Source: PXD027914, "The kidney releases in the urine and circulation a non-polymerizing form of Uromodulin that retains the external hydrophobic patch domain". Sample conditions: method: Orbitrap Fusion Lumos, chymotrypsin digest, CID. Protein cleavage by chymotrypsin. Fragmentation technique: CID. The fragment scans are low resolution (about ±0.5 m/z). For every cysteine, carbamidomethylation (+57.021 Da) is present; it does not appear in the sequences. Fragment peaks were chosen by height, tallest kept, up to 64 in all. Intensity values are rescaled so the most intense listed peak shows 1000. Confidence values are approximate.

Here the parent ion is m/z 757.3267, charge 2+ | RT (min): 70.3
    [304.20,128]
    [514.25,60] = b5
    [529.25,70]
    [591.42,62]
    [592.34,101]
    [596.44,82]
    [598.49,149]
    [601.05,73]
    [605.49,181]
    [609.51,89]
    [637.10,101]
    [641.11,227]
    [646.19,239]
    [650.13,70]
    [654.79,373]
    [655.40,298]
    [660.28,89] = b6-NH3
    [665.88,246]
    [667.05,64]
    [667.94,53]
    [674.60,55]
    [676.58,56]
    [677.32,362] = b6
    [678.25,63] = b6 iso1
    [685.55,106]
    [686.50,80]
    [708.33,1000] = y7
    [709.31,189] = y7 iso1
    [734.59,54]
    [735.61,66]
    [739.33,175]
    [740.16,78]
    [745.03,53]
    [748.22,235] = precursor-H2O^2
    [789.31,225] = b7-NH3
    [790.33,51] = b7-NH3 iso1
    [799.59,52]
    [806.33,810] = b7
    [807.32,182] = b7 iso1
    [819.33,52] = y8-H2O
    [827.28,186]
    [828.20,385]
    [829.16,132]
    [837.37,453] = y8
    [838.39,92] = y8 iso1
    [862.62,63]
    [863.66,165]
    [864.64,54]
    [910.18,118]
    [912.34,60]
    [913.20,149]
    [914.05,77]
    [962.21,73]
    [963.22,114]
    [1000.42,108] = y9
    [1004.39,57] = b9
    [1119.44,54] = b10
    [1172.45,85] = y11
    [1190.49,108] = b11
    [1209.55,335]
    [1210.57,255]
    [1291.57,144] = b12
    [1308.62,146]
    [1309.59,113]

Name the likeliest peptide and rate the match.
#1 NVQGDYEPTDATGF	firm, 99%

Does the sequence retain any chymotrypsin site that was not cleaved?
1, C-terminal to Y6.